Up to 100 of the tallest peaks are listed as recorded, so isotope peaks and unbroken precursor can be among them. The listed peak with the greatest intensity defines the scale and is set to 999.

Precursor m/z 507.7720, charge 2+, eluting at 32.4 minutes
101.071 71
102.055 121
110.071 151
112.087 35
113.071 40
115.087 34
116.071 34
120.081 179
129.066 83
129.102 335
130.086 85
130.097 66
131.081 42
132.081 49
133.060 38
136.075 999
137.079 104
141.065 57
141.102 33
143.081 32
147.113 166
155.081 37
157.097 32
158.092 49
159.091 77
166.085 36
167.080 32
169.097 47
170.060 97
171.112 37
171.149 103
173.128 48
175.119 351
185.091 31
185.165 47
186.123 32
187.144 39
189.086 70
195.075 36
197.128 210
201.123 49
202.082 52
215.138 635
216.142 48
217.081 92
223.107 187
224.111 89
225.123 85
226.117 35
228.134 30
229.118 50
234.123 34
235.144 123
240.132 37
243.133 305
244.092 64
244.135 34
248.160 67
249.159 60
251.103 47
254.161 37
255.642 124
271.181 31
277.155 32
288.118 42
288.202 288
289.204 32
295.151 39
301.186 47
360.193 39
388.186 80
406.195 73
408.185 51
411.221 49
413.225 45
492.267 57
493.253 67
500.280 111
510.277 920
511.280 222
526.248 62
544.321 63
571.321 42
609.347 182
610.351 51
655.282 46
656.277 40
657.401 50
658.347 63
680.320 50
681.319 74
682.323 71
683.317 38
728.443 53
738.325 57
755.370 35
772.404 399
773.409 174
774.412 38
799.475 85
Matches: {"ELYVPTHR": "very high"}
Mods: none
Elemental formula: C46H71N13O13
Error: +0.0 ppm
Matched intensity: 55%
Backbone bonds with an ion: 5 of 7
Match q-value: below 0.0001
Neutral mass: 1013.529 Da
Residues the ladder does not order: E1-L2, T6-H7
Annotated peaks:
m/z 175.119: y1 +R
m/z 413.225: y3 +TH
m/z 510.277: y4 +P
m/z 255.642: y4^2+
m/z 609.347: y5 +V
m/z 772.404: y6 +Y
m/z 243.133: b2 +EL
m/z 406.195: b3 +Y
m/z 158.092: y1-NH3
m/z 295.151: y2-NH3
m/z 492.267: y4-H2O
m/z 493.253: y4-NH3
m/z 225.123: b2-H2O
m/z 388.186: b3-H2O
m/z 102.055: a1
m/z 215.138: a2
m/z 197.128: internal VP
m/z 249.159: internal LY-CO
m/z 277.155: internal LY
m/z 360.193: internal YVP
m/z 110.071: imm H
m/z 112.087: imm R-NH3
m/z 136.075: imm Y
m/z 137.079: imm Y 13C
m/z 216.142: a2 13C
m/z 244.135: b2 13C
m/z 511.280: y4 13C
m/z 610.351: y5 13C
m/z 773.409: y6 13C
m/z 774.412: y6 13C2

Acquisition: Source organism: Drosophila melanogaster. Proteins were cut into peptides with trypsin. Spectra were acquired by HCD fragmentation; the instrument was Q Exactive.